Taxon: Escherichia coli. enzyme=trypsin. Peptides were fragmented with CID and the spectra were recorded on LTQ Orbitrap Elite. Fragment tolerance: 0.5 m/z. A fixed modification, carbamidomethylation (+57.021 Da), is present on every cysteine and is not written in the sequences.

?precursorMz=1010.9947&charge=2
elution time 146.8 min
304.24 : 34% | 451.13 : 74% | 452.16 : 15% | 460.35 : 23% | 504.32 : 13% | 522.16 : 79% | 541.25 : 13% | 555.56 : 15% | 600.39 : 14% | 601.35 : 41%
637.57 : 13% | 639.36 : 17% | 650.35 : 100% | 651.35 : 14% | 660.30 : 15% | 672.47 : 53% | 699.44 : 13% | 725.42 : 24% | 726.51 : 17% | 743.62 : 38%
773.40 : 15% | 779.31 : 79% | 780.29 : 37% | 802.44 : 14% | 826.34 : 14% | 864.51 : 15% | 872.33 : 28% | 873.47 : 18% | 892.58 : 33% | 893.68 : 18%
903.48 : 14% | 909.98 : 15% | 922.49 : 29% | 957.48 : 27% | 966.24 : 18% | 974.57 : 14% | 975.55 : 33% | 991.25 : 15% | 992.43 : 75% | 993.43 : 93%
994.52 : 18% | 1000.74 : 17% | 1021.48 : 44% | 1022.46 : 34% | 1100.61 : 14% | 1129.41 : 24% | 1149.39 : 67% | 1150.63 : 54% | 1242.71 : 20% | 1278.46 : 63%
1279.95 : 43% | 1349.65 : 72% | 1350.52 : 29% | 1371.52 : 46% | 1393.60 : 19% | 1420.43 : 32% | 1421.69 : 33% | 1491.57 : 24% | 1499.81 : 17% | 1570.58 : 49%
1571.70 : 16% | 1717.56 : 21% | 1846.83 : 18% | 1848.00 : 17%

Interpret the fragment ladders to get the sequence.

The precursor appears at m/z 1010.9947 with charge 2+; its neutral mass is 2019.975 Da.

Starting from water plus a proton (19.018), the y series reads from the C-terminus:
y2 304.24: +285.22 = possibly E + R, or V + W
y3 451.13: +146.89 = F
y4 522.16: +71.03 = A
y5 650.35: +128.19 = K/Q
y6 779.31: +128.96 = E
y7 892.58: +113.27 = L/I
y8 1021.48: +128.90 = E
y9 1149.39: +127.91 = K/Q
y10 1278.46: +129.07 = E
y11 1349.65: +71.19 = A
y12 1420.43: +70.78 = A
y13 1491.57: +71.14 = A
Step from the last y ion to MH+: 529.41 = an unresolved gap

Reading the b ions from the N-terminus, with a proton (1.007) as the start:
b 601.35: +600.34 = an unresolved gap
b 672.47: +71.12 = A
b 743.62: +71.15 = A
b 872.33: +128.71 = E
b 1129.41: +257.08 = possibly A + W, or C(+57.02) + P, or E + K/Q, or R + T
b 1242.71: +113.30 = L/I
b 1371.52: +128.81 = E
b 1499.81: +128.29 = K/Q
b 1570.58: +70.77 = A
b 1717.56: +146.98 = F
b 1846.83: +129.27 = E
Subtract the last b ion from the whole peptide (MH+, less water): 156.14 = R

So far the sequence reads <gap 529.41>AAAE(K/Q)ELE(K/Q)AFER, with masses in place of the unread parts. Leu and Ile weigh the same, so both are written L.

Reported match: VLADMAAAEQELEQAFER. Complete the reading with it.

VLADM accounts for the 529.41 gap (calc. 529.257).
The peptide's calculated mass is 2019.957 Da.

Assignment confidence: 99%
Ions assigned:
- y2, 304.24
- y3, 451.13
- y4, 522.16
- y5, 650.35
- y6, 779.31
- y7, 892.58
- y8, 1021.48
- y9, 1149.39
- y10, 1278.46
- y11, 1349.65
- y12, 1420.43
- y13, 1491.57
- b6, 601.35
- b7, 672.47
- b8, 743.62
- b9, 872.33
- b11, 1129.41
- b12, 1242.71
- b13, 1371.52
- b14, 1499.81
- b15, 1570.58
- b16, 1717.56
- b17, 1846.83
- y4-H2O, 504.32
- b8-H2O, 725.42
- y3 13C, 452.16
- y5 13C, 651.35
- y6 13C, 780.29
- b9 13C, 873.47
- y7 13C, 893.68
- y8 13C, 1022.46
- y11 13C, 1350.52
- b15 13C, 1571.70
- b17 13C, 1848.00